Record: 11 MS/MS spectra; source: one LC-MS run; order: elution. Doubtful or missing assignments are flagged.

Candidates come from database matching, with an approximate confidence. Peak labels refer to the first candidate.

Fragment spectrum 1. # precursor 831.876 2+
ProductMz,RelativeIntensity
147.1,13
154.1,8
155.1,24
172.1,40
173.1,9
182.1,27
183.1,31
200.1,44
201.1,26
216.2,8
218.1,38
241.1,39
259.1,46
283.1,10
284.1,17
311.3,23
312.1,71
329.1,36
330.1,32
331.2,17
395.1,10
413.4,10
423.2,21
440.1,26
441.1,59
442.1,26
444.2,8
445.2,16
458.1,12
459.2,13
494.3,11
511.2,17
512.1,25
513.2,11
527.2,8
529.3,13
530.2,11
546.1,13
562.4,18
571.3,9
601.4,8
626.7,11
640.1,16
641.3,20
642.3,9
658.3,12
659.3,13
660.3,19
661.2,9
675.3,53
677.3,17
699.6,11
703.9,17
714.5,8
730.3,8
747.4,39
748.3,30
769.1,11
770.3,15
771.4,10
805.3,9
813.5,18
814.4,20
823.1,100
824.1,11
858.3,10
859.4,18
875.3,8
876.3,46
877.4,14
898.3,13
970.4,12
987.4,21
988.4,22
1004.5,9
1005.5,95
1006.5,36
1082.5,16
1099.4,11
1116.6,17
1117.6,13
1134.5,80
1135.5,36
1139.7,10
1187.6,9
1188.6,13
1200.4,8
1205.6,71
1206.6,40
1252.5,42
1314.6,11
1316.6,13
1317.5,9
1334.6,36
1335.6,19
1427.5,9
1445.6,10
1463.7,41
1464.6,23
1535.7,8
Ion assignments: 147.1 = y1 +K | 218.1 = y2 +A | 331.2 = y3 +L | 445.2 = y4 +N | 660.3 = y6 +NT | 747.4 = y7 +S | 876.3 = y8 +Q(deam) | 1005.5 = y9 +E | 1134.5 = y10 +E | 1205.6 = y11 +A | 1334.6 = y12 +E | 1463.7 = y13 +E | 200.1 = b2 +QA | 329.1 = b3 +E | 458.1 = b4 +E | 658.3 = b6 +AE | 1445.6 = b13 | 730.3 = y7-17 | 859.4 = y8-17 | 987.4 = y9-18 | 988.4 = y9-17 | 1187.6 = y11-18 | 1188.6 = y11-17 | 1316.6 = y12-18 | 182.1 = b2-18 | 183.1 = b2-17 | 312.1 = b3-17 | 440.1 = b4-18 | 441.1 = b4-17 | 511.2 = b5-18 | 512.1 = b5-17 | 641.3 = b6-17 | 770.3 = b7-17 | 898.3 = b8-18 | 1099.4 = b10-18 | 1200.4 = b11-18 | 1427.5 = b13-18 | 172.1 = a2 | 529.3 = b5 or y5-17 | 823.1 = precursor-18^2 | 513.2 = b5-17 M+1 | 661.2 = y6 M+1 | 877.4 = y8 M+1 | 1006.5 = y9 M+1 | 1135.5 = y10 M+1 | 1206.6 = y11 M+1 | 1317.5 = y12-18 M+1 | 1335.6 = y12 M+1 | 1464.6 = y13 M+1
Possible identities:
- QAEEAEEQ(deam)SNTNLAK | 0.70
- QAEEAEEQSN(deam)TNLAK | 0.25
The fragments leave the site open.
Protein: Myosin-2 (MYH2, Q9UKX2)
Residues: 1887-1901
Protein's organism: Homo sapiens
Measured neutral mass: 1661.737 Da

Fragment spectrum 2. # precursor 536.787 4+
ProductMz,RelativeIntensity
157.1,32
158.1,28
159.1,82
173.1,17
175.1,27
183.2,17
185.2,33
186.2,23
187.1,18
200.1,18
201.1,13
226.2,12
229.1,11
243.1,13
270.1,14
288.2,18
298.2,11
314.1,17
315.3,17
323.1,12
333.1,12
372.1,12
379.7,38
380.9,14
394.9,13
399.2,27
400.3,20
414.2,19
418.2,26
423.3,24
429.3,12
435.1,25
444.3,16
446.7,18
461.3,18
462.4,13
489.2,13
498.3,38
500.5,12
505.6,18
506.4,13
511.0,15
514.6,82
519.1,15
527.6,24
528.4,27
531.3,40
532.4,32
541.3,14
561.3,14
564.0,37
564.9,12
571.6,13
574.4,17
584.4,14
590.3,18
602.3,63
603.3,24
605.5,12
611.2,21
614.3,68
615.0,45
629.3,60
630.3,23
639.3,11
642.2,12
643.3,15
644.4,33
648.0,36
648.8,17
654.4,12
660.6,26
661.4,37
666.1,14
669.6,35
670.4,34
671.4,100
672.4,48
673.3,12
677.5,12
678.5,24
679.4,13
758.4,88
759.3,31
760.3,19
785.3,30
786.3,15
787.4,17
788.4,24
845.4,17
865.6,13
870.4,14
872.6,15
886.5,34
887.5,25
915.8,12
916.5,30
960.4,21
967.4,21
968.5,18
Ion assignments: 175.1 = y1 +R | 333.1 = y3 +GT | 461.3 = y4 +Q | 574.4 = y5 +I | 671.4 = y6 +P | 514.6 = y9^2 +NNK | 564.0 = y10^2 +V | 614.3 = y11^2 +T | 678.5 = y12^2 +Q | 602.3 = b6 | 788.4 = b7 +W | 394.9 = b7^2 | 916.5 = b8 +Q | 785.3 = b14^2 | 157.1 = y1-18 | 200.1 = a2 | 159.1 = W immonium | 603.3 = b6 M+1 | 672.4 = y6 M+1
Possible identities:
- KVGTSEWQTVNNKPIQGTR with an M+1 precursor | 0.98
Cleavages seen: 10 of 18
Protein: Myomesin-3 (MYOM3, Q5VTT5)
Residues: 639-657
Protein's organism: Homo sapiens
Measured neutral mass: 2143.119 Da (M+1 peak)
Residues the ladder does not order: K1-E6, N11-K13, G17-T18

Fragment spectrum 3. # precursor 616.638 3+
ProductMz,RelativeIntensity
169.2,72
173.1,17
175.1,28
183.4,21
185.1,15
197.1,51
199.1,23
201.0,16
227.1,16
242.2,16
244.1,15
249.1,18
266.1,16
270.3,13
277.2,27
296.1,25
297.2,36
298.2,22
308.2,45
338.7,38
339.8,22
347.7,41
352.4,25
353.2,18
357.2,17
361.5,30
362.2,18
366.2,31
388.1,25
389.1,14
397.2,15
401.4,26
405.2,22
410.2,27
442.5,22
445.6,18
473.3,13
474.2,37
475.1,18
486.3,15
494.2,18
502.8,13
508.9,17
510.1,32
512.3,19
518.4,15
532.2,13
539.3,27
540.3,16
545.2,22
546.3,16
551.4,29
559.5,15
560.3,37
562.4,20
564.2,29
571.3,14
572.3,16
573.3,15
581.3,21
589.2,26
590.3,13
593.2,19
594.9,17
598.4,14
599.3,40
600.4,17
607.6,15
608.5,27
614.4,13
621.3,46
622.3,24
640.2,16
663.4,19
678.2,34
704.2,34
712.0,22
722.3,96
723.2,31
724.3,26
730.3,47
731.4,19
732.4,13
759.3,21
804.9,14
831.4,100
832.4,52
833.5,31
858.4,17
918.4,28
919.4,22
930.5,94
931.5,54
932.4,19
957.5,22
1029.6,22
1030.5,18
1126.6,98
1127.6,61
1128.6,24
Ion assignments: 175.1 = y1 +R | 405.2 = y3 +TE | 518.4 = y4 +I | 308.2 = y5^2 +P | 730.3 = y6 +D | 831.4 = y7 +T | 930.5 = y8 +V | 1029.6 = y9 +V | 1126.6 = y10 +P | 614.4 = y11^2 +T | 266.1 = b2 +HK | 474.2 = b4 +GC(triox) | 621.3 = b5 +F | 722.3 = b6 +T | 410.2 = b7^2 +P | 918.4 = b8 +V | 249.1 = b2-17 | 704.2 = b6-18 | 593.2 = a5 | 622.3 = b5 M+1 | 723.2 = b6 M+1 | 731.4 = y6 M+1 | 832.4 = y7 M+1 | 931.5 = y8 M+1 | 1030.5 = y9 M+1 | 1127.6 = y10 M+1
Possible identities:
- HKGC(triox)FTPVVTDPITER | 0.80
Measured neutral mass: 1846.892 Da

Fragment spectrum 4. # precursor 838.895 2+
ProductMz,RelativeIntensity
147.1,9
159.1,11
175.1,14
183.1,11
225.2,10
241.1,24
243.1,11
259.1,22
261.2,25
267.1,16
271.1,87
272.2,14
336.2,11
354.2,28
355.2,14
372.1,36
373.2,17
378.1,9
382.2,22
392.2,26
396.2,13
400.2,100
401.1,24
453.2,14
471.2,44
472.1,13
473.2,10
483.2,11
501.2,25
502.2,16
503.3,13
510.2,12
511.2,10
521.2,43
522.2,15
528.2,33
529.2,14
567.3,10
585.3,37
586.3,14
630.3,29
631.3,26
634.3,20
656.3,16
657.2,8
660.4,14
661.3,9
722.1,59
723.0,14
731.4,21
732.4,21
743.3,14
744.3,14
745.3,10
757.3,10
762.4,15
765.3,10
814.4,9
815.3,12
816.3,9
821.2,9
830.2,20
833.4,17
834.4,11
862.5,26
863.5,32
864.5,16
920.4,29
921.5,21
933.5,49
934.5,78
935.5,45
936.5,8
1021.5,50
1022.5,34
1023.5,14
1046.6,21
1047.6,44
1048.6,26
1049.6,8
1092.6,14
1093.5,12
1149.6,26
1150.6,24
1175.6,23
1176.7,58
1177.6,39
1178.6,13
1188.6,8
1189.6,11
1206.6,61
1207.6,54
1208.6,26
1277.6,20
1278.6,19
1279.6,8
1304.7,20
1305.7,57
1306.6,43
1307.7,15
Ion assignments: 147.1 = y1 +K | 261.2 = y2 +N | 392.2 = y3 +M | 521.2 = y4 +E | 634.3 = y5 +I | 762.4 = y6 +Q | 833.4 = y7 +A | 920.4 = y8 +S | 1021.5 = y9 +T | 1092.6 = y10 +A | 1149.6 = y11 +G | 1206.6 = y12 +G | 1277.6 = y13 +A | 271.1 = b2 +(fo)-LE | 400.2 = b3 +E | 471.2 = b4 +A | 528.2 = b5 +G | 585.3 = b6 +G | 656.3 = b7 +A | 757.3 = b8 +T | 744.3 = y6-18 | 1188.6 = y12-18 | 1189.6 = y12-17 | 382.2 = b3-18 | 453.2 = b4-18 | 510.2 = b5-18 | 567.3 = b6-18 | 372.1 = a3 | 243.1 = a2 or y2-18 | 830.2 = precursor-18^2 | 401.1 = b3 M+1 | 472.1 = b4 M+1 | 522.2 = y4 M+1 | 529.2 = b5 M+1 | 586.3 = b6 M+1 | 657.2 = b7 M+1 | 834.4 = y7 M+1 | 921.5 = y8 M+1 | 1022.5 = y9 M+1 | 1093.5 = y10 M+1 | 1207.6 = y12 M+1 | 1278.6 = y13 M+1
Possible identities:
- (fo)-LEEAGGATSAQIEMNK | 0.80
Measured neutral mass: 1675.775 Da

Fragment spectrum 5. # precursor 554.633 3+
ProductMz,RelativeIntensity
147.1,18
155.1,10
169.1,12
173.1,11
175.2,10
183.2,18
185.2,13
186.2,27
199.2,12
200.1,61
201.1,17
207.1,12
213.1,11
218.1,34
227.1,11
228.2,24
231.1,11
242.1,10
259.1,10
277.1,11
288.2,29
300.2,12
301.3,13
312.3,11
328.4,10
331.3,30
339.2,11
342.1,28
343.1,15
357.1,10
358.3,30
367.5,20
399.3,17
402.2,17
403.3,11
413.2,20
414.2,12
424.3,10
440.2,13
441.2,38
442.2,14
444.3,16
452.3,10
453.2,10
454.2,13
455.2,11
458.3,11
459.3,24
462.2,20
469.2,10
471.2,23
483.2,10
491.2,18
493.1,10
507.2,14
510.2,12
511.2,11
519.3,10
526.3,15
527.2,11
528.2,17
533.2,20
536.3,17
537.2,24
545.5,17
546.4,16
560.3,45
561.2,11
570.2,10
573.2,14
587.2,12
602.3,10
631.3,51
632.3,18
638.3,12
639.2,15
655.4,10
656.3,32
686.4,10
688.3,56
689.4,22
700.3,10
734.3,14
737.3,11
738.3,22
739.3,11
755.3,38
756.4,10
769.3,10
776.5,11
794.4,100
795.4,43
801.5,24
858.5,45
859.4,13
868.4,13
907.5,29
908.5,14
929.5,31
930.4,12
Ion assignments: 147.1 = y1 +K | 218.1 = y2 +A | 331.3 = y3 +L | 402.2 = y4 +A | 459.3 = y5 +G | 560.3 = y6 +T | 631.3 = y7 +A | 794.4 = y8 +Y | 907.5 = y9 +I | 454.2 = y9^2 | 186.2 = b2 +GQ | 399.3 = b4 +NV | 528.2 = b5 +Q(deam) | 656.3 = b6 +Q | 755.3 = b7 +V | 868.4 = b8 +I | 602.3 = b11^2 +YAT | 200.1 = y2-18 | 441.2 = y5-18 | 169.1 = b2-17 | 510.2 = b5-18 | 638.3 = b6-18 | 737.3 = b7-18 | 738.3 = b7-17 | 442.2 = y5-18 M+1 | 561.2 = y6 M+1 | 739.3 = b7-17 M+1 | 756.4 = b7 M+1 | 795.4 = y8 M+1 | 908.5 = y9 M+1
Possible identities:
- GQNVQ(deam)QVIYATGALAK | 0.70
- GQNVQQ(deam)VIYATGALAK | 0.25
The fragments leave the site open.
Protein: Myosin-7 (MYH7, P12883)
Residues: 414-429
Protein's organism: Homo sapiens
Measured neutral mass: 1660.877 Da

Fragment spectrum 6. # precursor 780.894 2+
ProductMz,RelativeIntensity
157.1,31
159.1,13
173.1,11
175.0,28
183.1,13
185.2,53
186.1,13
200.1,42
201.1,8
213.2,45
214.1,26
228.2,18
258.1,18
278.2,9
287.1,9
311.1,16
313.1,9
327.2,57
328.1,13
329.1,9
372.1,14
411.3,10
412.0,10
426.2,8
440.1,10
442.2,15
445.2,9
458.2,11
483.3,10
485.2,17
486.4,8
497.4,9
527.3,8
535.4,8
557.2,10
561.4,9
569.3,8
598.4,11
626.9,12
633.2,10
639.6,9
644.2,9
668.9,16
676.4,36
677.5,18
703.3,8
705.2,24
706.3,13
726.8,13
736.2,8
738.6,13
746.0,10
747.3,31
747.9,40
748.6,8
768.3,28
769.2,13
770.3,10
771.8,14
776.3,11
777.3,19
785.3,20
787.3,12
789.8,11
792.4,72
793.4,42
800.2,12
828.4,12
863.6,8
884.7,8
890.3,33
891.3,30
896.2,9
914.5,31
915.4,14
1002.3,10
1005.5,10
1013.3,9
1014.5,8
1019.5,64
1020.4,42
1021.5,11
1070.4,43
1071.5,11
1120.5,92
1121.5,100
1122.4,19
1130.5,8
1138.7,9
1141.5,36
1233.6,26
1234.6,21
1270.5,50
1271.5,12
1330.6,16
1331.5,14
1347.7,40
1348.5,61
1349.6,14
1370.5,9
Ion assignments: 175.0 = y1 +R | 485.2 = y3 +YF | 705.2 = y5 +GY | 776.3 = y6 +A | 891.3 = y7 +N(deam) | 1020.4 = y8 +E | 1121.5 = y9 +T | 561.4 = y9^2 | 1234.6 = y10 +L | 1348.5 = y11 +N | 213.2 = b2 +IV | 327.2 = b3 +N | 440.1 = b4 +L | 157.1 = y1-18 | 1330.6 = y11-18 | 768.3 = b7-17 | 185.2 = a2 | 828.4 = a8 | 771.8 = precursor-18^2 | 706.3 = y5 M+1 | 769.2 = b7-17 M+1 | 1021.5 = y8 M+1 | 1122.4 = y9 M+1 | 1331.5 = y11-18 M+1 | 1349.6 = y11 M+1
Possible identities:
- IVNLTEN(deam)AGYYFR | 0.40
- IVNLTENAGYYFR with an M+1 precursor | 0.20
- IVN(deam)LTENAGYYFR | 0.20
Protein: Titin (TTN, Q8WZ42)
Residues: 31712-31724
Protein's organism: Homo sapiens
Measured neutral mass: 1559.773 Da

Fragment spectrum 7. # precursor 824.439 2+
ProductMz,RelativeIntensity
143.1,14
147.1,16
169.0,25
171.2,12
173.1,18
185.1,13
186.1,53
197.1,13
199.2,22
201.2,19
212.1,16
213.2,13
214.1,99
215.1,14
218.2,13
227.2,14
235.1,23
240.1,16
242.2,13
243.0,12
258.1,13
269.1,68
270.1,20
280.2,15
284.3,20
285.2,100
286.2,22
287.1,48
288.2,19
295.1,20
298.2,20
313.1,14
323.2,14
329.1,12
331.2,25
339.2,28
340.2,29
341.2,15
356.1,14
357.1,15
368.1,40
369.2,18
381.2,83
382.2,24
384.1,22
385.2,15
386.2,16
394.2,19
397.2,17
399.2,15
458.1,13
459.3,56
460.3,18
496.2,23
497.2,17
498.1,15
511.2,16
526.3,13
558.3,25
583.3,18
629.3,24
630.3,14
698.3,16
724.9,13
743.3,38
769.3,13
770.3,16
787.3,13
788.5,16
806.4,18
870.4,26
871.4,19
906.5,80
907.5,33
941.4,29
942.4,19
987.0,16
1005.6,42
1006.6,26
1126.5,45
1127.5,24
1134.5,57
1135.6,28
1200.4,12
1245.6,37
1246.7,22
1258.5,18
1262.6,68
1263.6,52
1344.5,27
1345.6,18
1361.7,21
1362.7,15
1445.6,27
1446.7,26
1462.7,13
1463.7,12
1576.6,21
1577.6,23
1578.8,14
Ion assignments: 147.1 = y1 +K | 218.2 = y2 +A | 331.2 = y3 +L | 459.3 = y5 +GA | 558.3 = y6 +V | 629.3 = y7 +A | 743.3 = y8 +N | 906.5 = y9 +Y | 1005.6 = y10 +V | 1134.5 = y11 +Q(deam) | 1262.6 = y12 +Q | 1361.7 = y13 +V | 1462.7 = y14 +T | 186.1 = b2 +GQ | 287.1 = b3 +T | 386.2 = b4 +V | 169.0 = b2-17 | 269.1 = b3-18 | 368.1 = b4-18 | 496.2 = b5-18 | 460.3 = y5 M+1 | 907.5 = y9 M+1 | 1006.6 = y10 M+1 | 1135.6 = y11 M+1 | 1263.6 = y12 M+1 | 1362.7 = y13 M+1 | 1463.7 = y14 M+1
Possible identities:
- GQTVQQ(deam)VYNAVGALAK | 0.85
- GQTVQ(deam)QVYNAVGALAK | 0.15
The fragments leave the site open.
Cleavages seen: 13 of 15
Measured neutral mass: 1646.863 Da
Residues the ladder does not order: G1-Q2, G12-A13

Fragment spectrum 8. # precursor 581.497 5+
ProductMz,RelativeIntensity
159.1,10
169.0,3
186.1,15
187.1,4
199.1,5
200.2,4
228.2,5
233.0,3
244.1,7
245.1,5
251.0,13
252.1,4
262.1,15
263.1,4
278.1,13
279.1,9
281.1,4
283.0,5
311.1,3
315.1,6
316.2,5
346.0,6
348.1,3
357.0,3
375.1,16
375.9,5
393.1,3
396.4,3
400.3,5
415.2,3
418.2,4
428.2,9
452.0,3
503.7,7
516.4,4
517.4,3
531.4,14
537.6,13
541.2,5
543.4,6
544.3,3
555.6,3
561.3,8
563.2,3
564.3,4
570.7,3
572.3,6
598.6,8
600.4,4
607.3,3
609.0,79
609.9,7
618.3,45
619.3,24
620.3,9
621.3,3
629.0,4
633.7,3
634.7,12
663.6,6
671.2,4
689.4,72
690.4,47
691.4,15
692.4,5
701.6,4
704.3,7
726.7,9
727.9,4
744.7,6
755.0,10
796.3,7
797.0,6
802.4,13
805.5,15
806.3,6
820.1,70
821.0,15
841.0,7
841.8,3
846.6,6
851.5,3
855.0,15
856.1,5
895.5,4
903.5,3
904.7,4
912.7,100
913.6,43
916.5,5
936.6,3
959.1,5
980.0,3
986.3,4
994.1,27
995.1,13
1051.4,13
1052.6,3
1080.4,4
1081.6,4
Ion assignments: 262.1 = y2 +DK | 375.1 = y3 +L | 561.3 = y4 +W | 618.3 = y5 +G | 689.4 = y6 +A | 802.4 = y7 +I | 916.5 = y8 +N | 186.1 = b2 +GK | 428.2 = b8^2 | 755.0 = b14^2 | 805.5 = b15^2 +T | 537.6 = b15^3 | 855.0 = b16^2 +V | 912.7 = b17^2 +D | 994.1 = b18^2 +Y | 1051.4 = b19^2 +N | 244.1 = y2-18 | 726.7 = y13^2 or b13^2 | 159.1 = W immonium | 619.3 = y5 M+1
Possible identities:
- GKPEAHFSLIHYAGTVDYNIAGWLDK with an M+1 precursor | 0.98
Cleavages seen: 13 of 25
Protein: Myosin-1 (MYH1, P12882)
Residues: 574-599
Protein's organism: Homo sapiens
Measured neutral mass: 2902.449 Da (M+1 peak)
Residues the ladder does not order: G1-K2, P3-S8, L9-G14, D25-K26

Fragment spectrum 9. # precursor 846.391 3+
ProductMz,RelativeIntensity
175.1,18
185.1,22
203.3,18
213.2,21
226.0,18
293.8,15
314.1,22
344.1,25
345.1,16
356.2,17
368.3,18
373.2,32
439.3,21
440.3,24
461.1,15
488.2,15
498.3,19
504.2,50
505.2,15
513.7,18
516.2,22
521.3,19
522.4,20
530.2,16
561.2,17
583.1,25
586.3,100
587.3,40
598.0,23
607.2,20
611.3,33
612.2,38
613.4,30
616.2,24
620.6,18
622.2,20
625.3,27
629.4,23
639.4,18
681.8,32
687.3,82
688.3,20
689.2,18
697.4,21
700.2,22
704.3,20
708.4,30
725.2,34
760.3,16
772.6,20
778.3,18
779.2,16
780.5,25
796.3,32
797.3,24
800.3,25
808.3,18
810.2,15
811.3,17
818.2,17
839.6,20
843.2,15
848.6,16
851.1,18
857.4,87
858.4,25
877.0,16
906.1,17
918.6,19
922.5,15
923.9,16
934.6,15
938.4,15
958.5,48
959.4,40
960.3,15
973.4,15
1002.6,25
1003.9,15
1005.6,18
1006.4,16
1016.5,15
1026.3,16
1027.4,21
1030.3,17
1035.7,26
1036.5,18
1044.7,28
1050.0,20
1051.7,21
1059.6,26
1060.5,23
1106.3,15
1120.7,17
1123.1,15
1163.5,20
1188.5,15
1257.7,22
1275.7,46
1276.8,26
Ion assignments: 586.3 = y5 | 293.8 = y5^2 | 687.3 = y6 +T | 800.3 = y7 +L | 857.4 = y8 +G | 958.5 = y9 +T | 1059.6 = y10 +T | 1275.7 = y12 +SE | 612.2 = b5 | 725.2 = b6 +L | 796.3 = b7 +A | 1163.5 = b10 +YFG | 185.1 = b2-18 | 314.1 = b3-18 | 778.3 = b7-18 | 175.1 = a2 | 587.3 = y5 M+1 | 688.3 = y6 M+1 | 858.4 = y8 M+1 | 1276.8 = y12 M+1
Possible identities:
- TTEEC(triox)LAYFGVSETTGLTPDQVK | 0.90
Cleavages seen: 11 of 22
Protein: Sarcoplasmic/endoplasmic reticulum calcium ATPase 1 (ATP2A1, O14983)
Residues: 8-30
Protein's organism: Homo sapiens
Measured neutral mass: 2536.151 Da
Residues the ladder does not order: T1-C5, Y8-G10, S12-E13, P19-K23

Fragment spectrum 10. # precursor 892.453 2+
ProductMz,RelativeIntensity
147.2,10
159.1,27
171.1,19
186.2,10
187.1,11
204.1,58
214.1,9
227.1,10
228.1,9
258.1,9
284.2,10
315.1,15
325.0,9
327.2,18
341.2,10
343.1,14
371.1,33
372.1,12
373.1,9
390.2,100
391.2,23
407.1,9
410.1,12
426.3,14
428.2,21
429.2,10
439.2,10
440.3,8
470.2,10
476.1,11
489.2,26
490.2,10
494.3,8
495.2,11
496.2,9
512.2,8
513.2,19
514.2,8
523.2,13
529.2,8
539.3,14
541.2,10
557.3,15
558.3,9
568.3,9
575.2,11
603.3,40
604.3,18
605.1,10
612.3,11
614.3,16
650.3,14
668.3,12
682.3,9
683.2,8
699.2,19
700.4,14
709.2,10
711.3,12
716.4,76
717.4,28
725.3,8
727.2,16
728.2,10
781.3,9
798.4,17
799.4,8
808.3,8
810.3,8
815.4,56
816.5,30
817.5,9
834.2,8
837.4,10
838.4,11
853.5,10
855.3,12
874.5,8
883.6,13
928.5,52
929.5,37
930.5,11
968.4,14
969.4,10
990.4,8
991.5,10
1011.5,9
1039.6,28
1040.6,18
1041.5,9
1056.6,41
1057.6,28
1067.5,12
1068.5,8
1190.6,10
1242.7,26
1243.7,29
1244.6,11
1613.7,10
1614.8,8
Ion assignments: none
Possible identities: no peptide assigned
Measured neutral mass: 1782.891 Da

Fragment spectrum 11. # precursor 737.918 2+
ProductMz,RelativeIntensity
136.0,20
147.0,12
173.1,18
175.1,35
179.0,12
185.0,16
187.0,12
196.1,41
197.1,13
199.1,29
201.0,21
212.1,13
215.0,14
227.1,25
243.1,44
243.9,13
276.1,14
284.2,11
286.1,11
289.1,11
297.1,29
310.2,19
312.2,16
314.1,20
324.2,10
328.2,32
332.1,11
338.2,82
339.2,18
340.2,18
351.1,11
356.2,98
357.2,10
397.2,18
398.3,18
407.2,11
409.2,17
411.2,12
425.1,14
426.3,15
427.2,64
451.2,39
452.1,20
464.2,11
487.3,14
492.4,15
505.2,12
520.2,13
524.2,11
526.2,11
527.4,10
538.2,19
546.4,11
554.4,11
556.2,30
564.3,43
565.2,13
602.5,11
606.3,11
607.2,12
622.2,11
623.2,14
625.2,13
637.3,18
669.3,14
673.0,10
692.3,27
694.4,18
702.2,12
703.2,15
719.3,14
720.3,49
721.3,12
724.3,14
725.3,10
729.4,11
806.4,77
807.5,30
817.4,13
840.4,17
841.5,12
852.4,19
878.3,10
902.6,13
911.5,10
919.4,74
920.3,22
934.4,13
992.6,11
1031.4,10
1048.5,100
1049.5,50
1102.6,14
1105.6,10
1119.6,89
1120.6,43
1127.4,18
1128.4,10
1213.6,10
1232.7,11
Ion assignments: 175.1 = y1 +R | 338.2 = y2 +Y | 451.2 = y3 +L | 564.3 = y4 +I | 692.3 = y5 +Q | 806.4 = y6 +N | 919.4 = y7 +L | 1048.5 = y8 +E | 1119.6 = y9 +A | 1232.7 = y10 +L | 243.1 = b2 +(fo)-LT | 356.2 = b3 +L | 427.2 = b4 +A | 556.2 = b5 +E | 669.3 = b6 +L | 911.5 = b8 +NQ | 409.2 = b4-18 | 538.2 = b5-18 | 215.0 = a2 | 328.2 = a3 | 136.0 = Y immonium | 357.2 = b3 M+1 | 565.2 = y4 M+1 | 807.5 = y6 M+1 | 920.3 = y7 M+1 | 1049.5 = y8 M+1 | 1120.6 = y9 M+1
Possible identities:
- (fo)-LTLAELNQILYR | 0.90
Cleavages seen: 10 of 11
Protein: Glycogen debranching enzyme (AGL, P35573)
Residues: 899-910
Protein's organism: Homo sapiens
Measured neutral mass: 1473.821 Da
Residues the ladder does not order: L1-T2

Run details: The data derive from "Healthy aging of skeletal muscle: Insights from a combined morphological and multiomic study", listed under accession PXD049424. The material is from Homo sapiens. Label-free proteomic profiling of healthy human skeletal muscle biopsies from two groups, to describe molecular differences in muscle under physiological conditions. The proteomes of the two groups were compared as part of a combined morphological, transcriptomic and proteomic study. Sample details: material: skeletal muscle biopsy; clinical group: healthy (no neuromuscular disorder); extract: whole tissue protein lysate, tryptic digest. Peptides were produced with trypsin as the protease. Precursors were fragmented using HCD; instrument: Orbitrap Fusion Lumos. Fragment tolerance: 0.5 m/z.